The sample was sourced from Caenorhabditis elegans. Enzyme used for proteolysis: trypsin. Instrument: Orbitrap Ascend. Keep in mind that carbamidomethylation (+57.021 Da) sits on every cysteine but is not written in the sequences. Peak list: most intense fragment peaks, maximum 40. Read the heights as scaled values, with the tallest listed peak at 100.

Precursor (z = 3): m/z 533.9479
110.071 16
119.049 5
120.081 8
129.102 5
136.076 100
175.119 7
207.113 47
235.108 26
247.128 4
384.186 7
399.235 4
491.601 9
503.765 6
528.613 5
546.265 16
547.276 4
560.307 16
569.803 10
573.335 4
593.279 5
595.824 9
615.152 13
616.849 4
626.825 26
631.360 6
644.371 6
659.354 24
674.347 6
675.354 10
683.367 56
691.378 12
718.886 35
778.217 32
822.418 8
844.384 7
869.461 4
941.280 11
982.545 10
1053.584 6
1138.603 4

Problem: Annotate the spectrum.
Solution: 247.13 y2 +ID, 384.19 y3 +H, 691.38 y6 +PPL, 1138.60 y9 +YQR, 569.80 y9²⁺, 626.83 y10²⁺ +N, 683.37 y11²⁺ +L, 718.89 y12²⁺ +A, 235.11 b2 +YA, 207.11 a2, 110.07 immonium H, 136.08 immonium Y

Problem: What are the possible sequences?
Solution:
1) YALNYQRPPLHID (prob. 0.99)

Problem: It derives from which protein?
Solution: Mitotic chromosome and X-chromosome-associated protein mix-1 (mix-1, Q09591), residues 507 to 519.